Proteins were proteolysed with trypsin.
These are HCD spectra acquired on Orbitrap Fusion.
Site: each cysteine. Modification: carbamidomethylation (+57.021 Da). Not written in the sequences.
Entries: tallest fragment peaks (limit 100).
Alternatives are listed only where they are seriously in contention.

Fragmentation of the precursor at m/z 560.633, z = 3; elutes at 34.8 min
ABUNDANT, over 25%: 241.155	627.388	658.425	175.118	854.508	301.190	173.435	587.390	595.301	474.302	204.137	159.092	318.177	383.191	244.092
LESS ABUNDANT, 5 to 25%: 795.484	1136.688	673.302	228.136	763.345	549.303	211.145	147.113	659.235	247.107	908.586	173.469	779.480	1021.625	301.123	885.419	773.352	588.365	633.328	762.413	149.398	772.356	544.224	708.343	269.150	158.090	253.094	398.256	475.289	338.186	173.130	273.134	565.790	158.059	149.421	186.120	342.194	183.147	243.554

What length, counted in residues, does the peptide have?
Residue count: 14.

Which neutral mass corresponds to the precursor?
Evaluating 3 × (m/z − 1.00728) gives 1678.877 Da.

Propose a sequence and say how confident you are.
DQYHDILHALTVVR
Match confidence: secure, 99%

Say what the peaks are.
y1 = 175.12, y4 = 474.30, y5 = 587.39, y6 = 658.43, y7 = 795.48, y10 = 1136.69, b2 = 244.09, b4 = 544.22, b5 = 659.24, b7 = 885.42, y1-NH3 = 158.09

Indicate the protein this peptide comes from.
TBC1 domain family member 7 (Tbc1d7, Q9D0K0), residues 83 to 96.

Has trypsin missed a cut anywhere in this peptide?
It has none.

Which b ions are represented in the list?
b2, b4, b5 and b7.

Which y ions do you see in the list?
y1, y4, y5, y6, y7 and y10.